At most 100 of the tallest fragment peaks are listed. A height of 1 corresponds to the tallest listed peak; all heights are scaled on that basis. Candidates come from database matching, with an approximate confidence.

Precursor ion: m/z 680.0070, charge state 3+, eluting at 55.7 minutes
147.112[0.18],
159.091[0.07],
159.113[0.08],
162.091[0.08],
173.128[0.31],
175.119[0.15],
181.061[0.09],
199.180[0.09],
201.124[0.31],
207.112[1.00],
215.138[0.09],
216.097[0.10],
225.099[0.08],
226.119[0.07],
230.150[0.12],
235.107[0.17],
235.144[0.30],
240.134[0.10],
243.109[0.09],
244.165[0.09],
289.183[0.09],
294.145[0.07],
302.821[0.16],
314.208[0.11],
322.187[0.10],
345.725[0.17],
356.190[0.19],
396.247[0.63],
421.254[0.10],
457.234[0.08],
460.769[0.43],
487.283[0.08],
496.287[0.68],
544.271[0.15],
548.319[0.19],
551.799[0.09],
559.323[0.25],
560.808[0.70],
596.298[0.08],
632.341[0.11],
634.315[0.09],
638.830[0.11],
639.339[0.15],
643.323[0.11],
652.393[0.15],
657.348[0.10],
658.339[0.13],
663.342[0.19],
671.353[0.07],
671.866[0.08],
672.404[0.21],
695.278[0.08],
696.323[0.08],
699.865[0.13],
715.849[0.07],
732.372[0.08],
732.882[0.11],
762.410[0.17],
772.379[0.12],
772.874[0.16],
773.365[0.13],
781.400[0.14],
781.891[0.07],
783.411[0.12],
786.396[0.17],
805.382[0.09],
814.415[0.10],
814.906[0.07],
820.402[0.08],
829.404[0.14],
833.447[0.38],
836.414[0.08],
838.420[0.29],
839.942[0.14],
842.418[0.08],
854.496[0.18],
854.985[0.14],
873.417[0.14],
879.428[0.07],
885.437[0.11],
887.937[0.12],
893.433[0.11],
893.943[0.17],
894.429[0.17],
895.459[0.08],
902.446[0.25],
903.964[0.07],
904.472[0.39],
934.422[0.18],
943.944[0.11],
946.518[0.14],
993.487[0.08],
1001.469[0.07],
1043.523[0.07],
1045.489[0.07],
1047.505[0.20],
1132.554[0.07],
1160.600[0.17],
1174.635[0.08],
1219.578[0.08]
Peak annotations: 201.124 = y(2)-18, 207.112 = a(2), 235.107 = b(2), 356.190 = y(3), 457.234 = y(4), 544.271 = y(5), 634.315 = y(11)-18^2, 639.339 = y(6)-18, 643.323 = y(11)^2, 657.348 = y(6), 699.865 = y(12)^2, 772.379 = y(13)-18^2, 772.874 = y(13)-17^2, 781.400 = y(13)^2, 786.396 = y(7), 829.404 = y(14)-18^2, 838.420 = y(14)^2, 873.417 = y(8), 893.433 = y(15)-18^2, 893.943 = y(15)-17^2, 902.446 = y(15)^2, 1001.469 = y(9)
Candidate sequences:
* SFQNYIRQQSEISTHSI | almost certain
Mods: none; Monoisotopic mass: 2036.9916 Da; Mass error: +3.7 ppm; Taxon: Mus musculus; Order taken from the database: S1-F2, R7-Q8, H15-I17

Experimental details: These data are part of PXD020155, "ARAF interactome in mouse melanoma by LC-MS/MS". Organism(s): Mus musculus. Recorded for this sample: strain: NRAS-mutated mouse melanoma cells; material: cultured melanoma cells; medium: HAM F-12 with 10% fetal bovine serum; extract: anti-ARAF immunoprecipitation, on-bead tryptic digest. The protease used was trypsin. Precursors were fragmented using HCD; instrument: Q Exactive HF-X.